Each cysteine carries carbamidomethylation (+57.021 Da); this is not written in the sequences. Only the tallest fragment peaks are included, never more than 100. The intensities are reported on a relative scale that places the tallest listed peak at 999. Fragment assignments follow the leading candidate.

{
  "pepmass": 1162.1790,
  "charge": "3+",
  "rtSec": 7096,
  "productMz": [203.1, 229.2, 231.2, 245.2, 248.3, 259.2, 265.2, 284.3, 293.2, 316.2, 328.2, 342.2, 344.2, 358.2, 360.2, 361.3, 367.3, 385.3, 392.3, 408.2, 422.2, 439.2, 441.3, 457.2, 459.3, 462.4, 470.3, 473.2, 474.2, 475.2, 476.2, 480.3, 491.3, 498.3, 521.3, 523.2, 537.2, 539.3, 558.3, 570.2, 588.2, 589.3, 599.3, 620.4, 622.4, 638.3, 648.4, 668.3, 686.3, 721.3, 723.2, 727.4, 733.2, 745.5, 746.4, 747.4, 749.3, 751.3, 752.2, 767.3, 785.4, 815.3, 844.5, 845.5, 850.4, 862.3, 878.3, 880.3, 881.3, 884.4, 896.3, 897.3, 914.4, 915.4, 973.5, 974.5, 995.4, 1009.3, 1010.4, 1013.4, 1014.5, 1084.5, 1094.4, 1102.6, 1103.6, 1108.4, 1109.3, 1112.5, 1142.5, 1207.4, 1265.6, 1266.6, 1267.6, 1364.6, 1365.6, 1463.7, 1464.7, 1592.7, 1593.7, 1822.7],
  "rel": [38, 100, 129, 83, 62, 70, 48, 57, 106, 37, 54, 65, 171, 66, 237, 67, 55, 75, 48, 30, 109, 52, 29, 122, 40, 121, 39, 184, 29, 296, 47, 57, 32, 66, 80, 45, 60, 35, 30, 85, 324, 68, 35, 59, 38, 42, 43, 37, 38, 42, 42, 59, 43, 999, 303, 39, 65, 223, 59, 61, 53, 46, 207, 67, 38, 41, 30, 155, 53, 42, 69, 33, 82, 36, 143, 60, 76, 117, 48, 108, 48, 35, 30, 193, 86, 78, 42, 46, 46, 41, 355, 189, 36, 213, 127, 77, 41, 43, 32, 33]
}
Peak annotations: y2 at 248.3 | y4 at 462.4 | y6 at 648.4 | y7 at 745.5 | y8 at 844.5 | y9 at 973.5 | y10 at 1102.6 | y11 at 1265.6 | y12 at 1364.6 | b2 at 229.2 | b4 at 473.2 | b5 at 588.2 | b6 at 751.3 | b7 at 880.3 | b8 at 1009.3 | b9 at 1108.4 | b10 at 1207.4 | y2-NH3 at 231.2 | y7-H2O at 727.4 | b5-H2O at 570.2 | b6-H2O at 733.2 | b7-H2O at 862.3 | a3 at 316.2 | b3 or y3-NH3 at 344.2 | b4 isotope at 474.2 | b5 isotope at 589.3 | y7 isotope at 746.4 | b6 isotope at 752.2 | y8 isotope at 845.5 | b7 isotope at 881.3 | y9 isotope at 974.5 | b8 isotope at 1010.4 | y10 isotope at 1103.6 | b9 isotope at 1109.3 | y11 isotope at 1266.6 | y12 isotope at 1365.6
Call: (+42.01)-ADDEDYEEVVEYYTEEVVYEEVPGETITK 99%
Mods: acetylation on the N-terminus
Elemental formula: C154H222N30O62
Backbone bonds with an ion: 17 of 28
Species: Homo sapiens
Stretches of unproven order: A1-D2, D3-E4, E11-V17, G24-E25, T26-I27, T28-K29

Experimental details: Derived from Homo sapiens. Recorded for this sample: material: skeletal muscle biopsy; clinical group: healthy (no neuromuscular disorder); extract: whole tissue protein lysate, tryptic digest. The peptides come from proteins digested with trypsin. The peptide ions were fragmented by HCD; the mass spectrometer was Orbitrap Fusion Lumos. The fragment scans are low resolution (about ±0.5 m/z).